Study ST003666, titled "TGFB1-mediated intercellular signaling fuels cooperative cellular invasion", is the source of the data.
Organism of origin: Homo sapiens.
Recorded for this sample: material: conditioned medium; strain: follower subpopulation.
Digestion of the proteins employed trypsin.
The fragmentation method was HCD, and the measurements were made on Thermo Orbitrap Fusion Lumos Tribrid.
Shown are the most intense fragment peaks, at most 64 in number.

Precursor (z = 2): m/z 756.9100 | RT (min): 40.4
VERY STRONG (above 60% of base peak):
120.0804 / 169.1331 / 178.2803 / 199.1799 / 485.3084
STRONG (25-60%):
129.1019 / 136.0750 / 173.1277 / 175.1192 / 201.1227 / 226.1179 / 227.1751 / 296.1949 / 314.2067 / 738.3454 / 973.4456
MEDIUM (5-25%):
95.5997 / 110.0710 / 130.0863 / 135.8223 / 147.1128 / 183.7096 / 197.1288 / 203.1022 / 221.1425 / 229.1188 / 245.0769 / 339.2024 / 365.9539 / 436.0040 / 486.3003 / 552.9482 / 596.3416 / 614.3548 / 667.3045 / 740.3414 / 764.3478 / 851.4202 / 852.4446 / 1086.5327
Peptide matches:
* IISLLDEDEPQLK (99%)
Formula: C67H113N15O24
Theoretical neutral mass: 1511.8083 Da
Mass error: -1.9 ppm
Matched intensity: 37%
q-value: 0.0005
Taxon: Homo sapiens
Neutral mass: 1511.805 Da
Peak labels: 129.1019 [y1-H2O], 130.0863 [y1-NH3], 147.1128 [y1], 199.1799 [a2], 227.1751 [b2], 296.1949 [b3-H2O], 314.2067 [b3], 339.2024 [internal PQL], 485.3084 [y4], 596.3416 [y5-H2O], 614.3548 [y5], 973.4456 [y8], 1086.5327 [y9]